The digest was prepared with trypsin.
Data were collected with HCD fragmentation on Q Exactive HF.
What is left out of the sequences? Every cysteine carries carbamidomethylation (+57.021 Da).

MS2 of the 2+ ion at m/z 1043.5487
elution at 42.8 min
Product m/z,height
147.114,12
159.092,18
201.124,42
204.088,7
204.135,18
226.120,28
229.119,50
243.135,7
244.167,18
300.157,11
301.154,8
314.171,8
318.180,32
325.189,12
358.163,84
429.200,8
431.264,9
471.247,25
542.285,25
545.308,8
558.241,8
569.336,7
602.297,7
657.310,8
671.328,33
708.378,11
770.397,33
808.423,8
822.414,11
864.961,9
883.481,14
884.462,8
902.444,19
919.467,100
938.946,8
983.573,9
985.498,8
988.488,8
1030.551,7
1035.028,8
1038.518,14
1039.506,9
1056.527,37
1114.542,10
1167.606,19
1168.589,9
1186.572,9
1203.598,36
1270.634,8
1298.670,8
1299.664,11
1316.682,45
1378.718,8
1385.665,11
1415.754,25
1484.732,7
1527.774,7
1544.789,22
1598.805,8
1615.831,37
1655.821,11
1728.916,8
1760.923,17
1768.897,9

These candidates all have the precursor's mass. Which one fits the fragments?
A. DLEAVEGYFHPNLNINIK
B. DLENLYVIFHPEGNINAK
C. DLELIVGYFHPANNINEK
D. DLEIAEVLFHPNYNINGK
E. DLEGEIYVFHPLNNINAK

D, namely DLEIAEVLFHPNYNINGK. Counting the matched b and y ions gives 7 for A, 6 for B, 8 for C, 30 for D and 9 for E.

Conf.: fairly high, 90%
Fragment ions:
- 147.114: y1
- 201.124: a2
- 204.135: y2
- 229.119: b2
- 243.135: internal LE
- 300.157: internal AEV
- 301.154: y3-NH3
- 314.171: internal EIA
- 318.180: y3
- 358.163: b3
- 431.264: y4
- 471.247: b4
- 542.285: b5
- 545.308: y5
- 602.297: y10²⁺
- 671.328: b6
- 708.378: y6
- 770.397: b7
- 808.423: y14²⁺
- 822.414: y7
- 864.961: y15²⁺
- 883.481: b8
- 902.444: y8-NH3
- 919.467: y8
- 1030.551: b9
- 1035.028: precursor-NH3²⁺
- 1039.506: y9-NH3
- 1056.527: y9
- 1167.606: b10
- 1186.572: y10-NH3
- 1203.598: y10
- 1299.664: y11-NH3
- 1316.682: y11
- 1378.718: b12
- 1415.754: y12
- 1527.774: y13-NH3
- 1544.789: y13
- 1598.805: y14-NH3
- 1615.831: y14
- 1655.821: b14
- 1728.916: y15
- 1768.897: b15